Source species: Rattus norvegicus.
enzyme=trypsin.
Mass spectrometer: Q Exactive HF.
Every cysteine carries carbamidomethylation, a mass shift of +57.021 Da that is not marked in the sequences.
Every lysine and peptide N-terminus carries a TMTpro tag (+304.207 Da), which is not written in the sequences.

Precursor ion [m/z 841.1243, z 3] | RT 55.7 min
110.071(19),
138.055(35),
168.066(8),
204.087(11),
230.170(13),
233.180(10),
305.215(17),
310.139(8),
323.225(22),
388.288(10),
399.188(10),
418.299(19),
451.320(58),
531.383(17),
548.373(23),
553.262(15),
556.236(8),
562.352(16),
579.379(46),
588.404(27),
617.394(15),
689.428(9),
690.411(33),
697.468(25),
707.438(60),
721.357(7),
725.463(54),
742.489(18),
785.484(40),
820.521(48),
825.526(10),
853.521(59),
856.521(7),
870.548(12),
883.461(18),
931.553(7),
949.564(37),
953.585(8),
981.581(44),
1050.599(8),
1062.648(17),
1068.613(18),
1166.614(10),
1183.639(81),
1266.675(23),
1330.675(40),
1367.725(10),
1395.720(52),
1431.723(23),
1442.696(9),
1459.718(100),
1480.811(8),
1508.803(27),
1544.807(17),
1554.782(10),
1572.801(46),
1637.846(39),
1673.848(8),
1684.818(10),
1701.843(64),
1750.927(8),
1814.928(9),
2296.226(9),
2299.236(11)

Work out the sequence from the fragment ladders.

The uncharged mass of the precursor at m/z 841.1243 (3+) is 2520.351 Da.

y series (read from the C-terminus; start 19.018, water plus a proton):
y1 451.320: +432.302 = K(+304.21)
y2 579.379: +128.059 = Q
y3 707.438: +128.059 = Q
y4 820.521: +113.083 = L/I
y5 949.564: +129.043 = E
y6 1062.648: +113.084 = L/I
From the last y ion up to MH+: 1458.71 = a stretch that the mass alone does not identify

Starting from a proton (1.007), the b series reads from the N-terminus:
b1 418.299: +417.292 = L/I with the terminal +304.21
b2 531.383: +113.084 = L/I
b3 588.404: +57.021 = G
b4 725.463: +137.059 = H
b5 853.521: +128.058 = Q
b6 981.581: +128.060 = Q
b7 1068.613: +87.032 = S
b8 1183.639: +115.026 = D
b9 1330.675: +147.036 = M(+15.99)
b10 1459.718: +129.043 = E
b11 1572.801: +113.083 = L/I
b12 1701.843: +129.042 = E
b13 1814.928: +113.085 = L/I
The whole peptide (MH+ - H2O) lies 688.42 above the last b ion, matching a stretch that the mass alone does not identify

Sequence matched: LLGHQQSDM[Oxidation]ELEIQQK (theoretical mass 2520.350 Da). The ladders do not distinguish L from I.

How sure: 99%
Annotated peaks: 110.07 imm. H; 305.22 intact tag; 418.30 b1; 451.32 y1; 531.38 b2; 562.35 y2-NH3; 579.38 y2; 588.40 b3; 689.43 y3-H2O; 690.41 y3-NH3; 697.47 a4; 707.44 y3; 721.36 b10-H2O^2+; 725.46 b4; 820.52 y4; 825.53 a5; 853.52 b5; 931.55 y5-H2O; 949.56 y5; 953.59 a6; 981.58 b6; 1050.60 b7-H2O; 1062.65 y6; 1068.61 b7; 1166.61 b8-NH3; 1183.64 b8; 1266.68 b9-CH4SO; 1330.68 b9; 1395.72 b10-CH4SO; 1431.72 a10; 1442.70 b10-NH3; 1459.72 b10; 1508.80 b11-CH4SO; 1544.81 a11; 1554.78 b11-H2O; 1572.80 b11; 1637.85 b12-CH4SO; 1673.85 a12; 1684.82 b12-NH3; 1701.84 b12; 1750.93 b13-CH4SO; 1814.93 b13